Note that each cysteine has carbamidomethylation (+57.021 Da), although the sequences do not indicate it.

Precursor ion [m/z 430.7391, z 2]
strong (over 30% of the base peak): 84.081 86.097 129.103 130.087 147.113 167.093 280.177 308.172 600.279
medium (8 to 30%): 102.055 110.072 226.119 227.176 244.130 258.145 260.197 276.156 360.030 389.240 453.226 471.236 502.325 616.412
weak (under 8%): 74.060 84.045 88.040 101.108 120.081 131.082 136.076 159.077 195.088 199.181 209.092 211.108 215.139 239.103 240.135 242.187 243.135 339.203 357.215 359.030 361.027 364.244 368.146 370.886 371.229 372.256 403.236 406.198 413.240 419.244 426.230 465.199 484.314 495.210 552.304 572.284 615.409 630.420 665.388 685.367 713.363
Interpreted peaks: 84.045 -> immonium E-H2O, 84.081 -> immonium K-NH3, 86.097 -> immonium L/I, 88.040 -> immonium D, 101.108 -> a1, 102.055 -> immonium E, 129.103 -> y1-H2O, 130.087 -> y1-NH3, 147.113 -> y1, 226.119 -> b2-H2O, 242.187 -> y2-H2O, 244.130 -> b2, 260.197 -> y2, 484.314 -> y4-H2O, 502.325 -> y4
Peptide: KN[Deamidated]DELLK, 98%
Theoretical neutral mass: 859.4651 Da | Intensity explained: 49% | Precursor neutral mass: 859.464 Da | Stretches of unproven order: K1-N2, E4-L5

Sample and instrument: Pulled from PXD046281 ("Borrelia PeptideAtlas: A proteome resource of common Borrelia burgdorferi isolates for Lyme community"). The sample analysed here came from Borreliella burgdorferi. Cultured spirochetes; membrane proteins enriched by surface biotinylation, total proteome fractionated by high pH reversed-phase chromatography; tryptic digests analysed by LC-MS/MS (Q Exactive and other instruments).